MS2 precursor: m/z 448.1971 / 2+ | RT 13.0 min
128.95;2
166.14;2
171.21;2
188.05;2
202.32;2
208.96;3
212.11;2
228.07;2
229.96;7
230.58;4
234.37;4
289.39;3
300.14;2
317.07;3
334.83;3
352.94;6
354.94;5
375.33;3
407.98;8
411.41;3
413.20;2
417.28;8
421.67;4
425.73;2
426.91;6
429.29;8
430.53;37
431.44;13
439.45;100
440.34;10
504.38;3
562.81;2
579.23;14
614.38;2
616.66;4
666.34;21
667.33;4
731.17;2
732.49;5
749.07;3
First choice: DNSGM[+15.9949]IDK
Conf.: 98%
Formula: C34H58N10O16S; Theoretical neutral mass: 894.3753 Da; Share of listed intensity explained: 50%; Bonds covered: 4 of 7; Source protein: Programmed cell death protein 6 (PDCD6, O75340); Protein positions: 105-112; Organism: Homo sapiens; Observed mass: 894.380 Da; Residues the ladder does not order: D1-N2, G4-M5, I6-D7
Peak annotations:
- 375.33: y3+ +IDK
- 579.23: y5+ +GM[+15.9949]
- 666.34: y6+ +S
- 229.96: b2+ +DN
- 317.07: b3+ +S
- 749.07: b7+
- 212.11: b2-H2O+
- 439.45: precursor-H2O++
- 667.33: y6+ M+1

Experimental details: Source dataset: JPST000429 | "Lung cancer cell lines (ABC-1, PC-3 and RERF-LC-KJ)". Sample source (organism): Homo sapiens. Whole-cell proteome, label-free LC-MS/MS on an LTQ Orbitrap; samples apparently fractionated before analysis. Experimental condition: strain: ABC-1; material: cells; health: lung adenocarcinoma. The proteins underwent trypsin digestion. Fragment spectra were generated by CID and measured on LTQ Orbitrap. Low-resolution MS/MS; allow 0.5 m/z on fragment masses.